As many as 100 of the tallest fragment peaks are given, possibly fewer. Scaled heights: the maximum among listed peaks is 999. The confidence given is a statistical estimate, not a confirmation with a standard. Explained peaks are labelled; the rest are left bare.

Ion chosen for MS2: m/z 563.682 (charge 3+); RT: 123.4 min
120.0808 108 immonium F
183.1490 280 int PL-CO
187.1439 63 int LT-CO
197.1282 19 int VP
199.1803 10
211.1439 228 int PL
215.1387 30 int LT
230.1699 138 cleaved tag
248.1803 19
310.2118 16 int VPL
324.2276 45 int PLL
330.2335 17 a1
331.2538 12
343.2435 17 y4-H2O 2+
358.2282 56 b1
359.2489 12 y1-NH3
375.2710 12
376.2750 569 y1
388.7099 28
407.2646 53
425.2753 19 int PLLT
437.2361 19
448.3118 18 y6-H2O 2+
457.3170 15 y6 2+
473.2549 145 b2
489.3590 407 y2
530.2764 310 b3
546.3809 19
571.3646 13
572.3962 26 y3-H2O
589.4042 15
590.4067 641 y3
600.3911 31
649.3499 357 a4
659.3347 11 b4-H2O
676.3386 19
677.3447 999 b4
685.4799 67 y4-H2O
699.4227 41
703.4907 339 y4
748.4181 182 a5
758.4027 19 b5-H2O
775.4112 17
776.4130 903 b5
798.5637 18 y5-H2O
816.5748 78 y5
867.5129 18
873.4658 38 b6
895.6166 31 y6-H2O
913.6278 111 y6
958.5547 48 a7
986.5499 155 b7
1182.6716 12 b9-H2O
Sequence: [TMT6plex]-QDGFVPLLTLK[TMT6plex]
ID confidence: confident, 99%
Lower-ranked matches: none in contention
Mods: a TMT 6/10/11-plex tag on the N-terminus and a TMT 6/10/11-plex tag on K11 | Monoisotopic mass: 1688.0278 Da | Intensity explained: 95% | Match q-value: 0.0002 | Protein: Phospholipase A2 activating protein homolog (Plap, Q9GUB1) | Observed mass: 1688.024 Da

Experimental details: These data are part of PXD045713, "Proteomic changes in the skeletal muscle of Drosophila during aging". Species sampled: Drosophila melanogaster. Experimental condition: run type: fraction series; strain: w1118; material: thorax (skeletal muscle), male; mixed conditions: age 1 week and 8 weeks; fraction: 8. Enzyme used for proteolysis: trypsin. Recorded with HCD fragmentation (instrument: Orbitrap Fusion).